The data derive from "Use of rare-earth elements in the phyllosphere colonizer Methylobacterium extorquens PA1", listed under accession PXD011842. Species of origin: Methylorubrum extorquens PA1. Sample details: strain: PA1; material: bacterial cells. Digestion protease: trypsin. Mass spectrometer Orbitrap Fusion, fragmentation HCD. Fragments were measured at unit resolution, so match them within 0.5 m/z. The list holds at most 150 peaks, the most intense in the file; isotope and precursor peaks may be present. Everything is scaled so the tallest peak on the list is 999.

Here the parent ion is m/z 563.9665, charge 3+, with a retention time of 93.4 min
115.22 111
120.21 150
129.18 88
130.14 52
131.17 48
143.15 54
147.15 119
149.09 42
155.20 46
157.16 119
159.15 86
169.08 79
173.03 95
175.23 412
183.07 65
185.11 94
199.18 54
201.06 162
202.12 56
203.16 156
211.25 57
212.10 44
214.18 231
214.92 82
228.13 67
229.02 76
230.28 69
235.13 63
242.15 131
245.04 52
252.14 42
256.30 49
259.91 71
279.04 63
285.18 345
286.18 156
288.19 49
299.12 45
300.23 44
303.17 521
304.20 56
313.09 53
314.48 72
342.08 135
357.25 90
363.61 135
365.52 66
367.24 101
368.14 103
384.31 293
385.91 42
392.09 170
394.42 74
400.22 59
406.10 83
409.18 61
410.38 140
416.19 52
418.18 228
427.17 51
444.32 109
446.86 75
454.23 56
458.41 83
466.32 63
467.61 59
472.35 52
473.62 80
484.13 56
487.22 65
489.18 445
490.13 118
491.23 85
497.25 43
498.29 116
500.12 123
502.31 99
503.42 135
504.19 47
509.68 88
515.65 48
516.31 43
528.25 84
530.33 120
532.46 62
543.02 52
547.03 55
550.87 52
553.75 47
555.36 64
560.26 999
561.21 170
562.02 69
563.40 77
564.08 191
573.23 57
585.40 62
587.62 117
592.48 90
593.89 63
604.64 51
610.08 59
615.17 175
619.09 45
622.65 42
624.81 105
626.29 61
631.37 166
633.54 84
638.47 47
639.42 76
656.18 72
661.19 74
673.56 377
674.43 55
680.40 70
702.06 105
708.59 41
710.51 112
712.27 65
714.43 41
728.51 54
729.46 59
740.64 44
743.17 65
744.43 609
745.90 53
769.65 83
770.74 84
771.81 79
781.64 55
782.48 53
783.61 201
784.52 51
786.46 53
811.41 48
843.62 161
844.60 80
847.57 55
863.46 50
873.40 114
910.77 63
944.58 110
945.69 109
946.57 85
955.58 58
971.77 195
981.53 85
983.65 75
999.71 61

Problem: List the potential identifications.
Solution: TTTVVMLAEALAADGAR [confident]

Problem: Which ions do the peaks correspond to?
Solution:
157.16  y1-H2O
175.23  y1
185.11  b2-H2O
203.16  b2
285.18  y3-H2O
303.17  y3
418.18  y4
489.18  y5
490.13  y5 isotope
502.31  b5
560.26  y6
561.21  y6 isotope
592.48  b12-H2O(2+)
673.56  y7
674.43  y7 isotope
744.43  y8 or y15(2+)
873.40  y9
944.58  y10

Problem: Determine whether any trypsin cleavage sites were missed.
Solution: There are none.

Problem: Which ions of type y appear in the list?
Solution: y1, y3, y4, y5, y6, y7, y9 and y10.

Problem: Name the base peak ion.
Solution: For m/z 560.26, the assignment is y6: the last 6 residues (AADGAR), charge 1+.

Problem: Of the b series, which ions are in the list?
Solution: b2 and b5.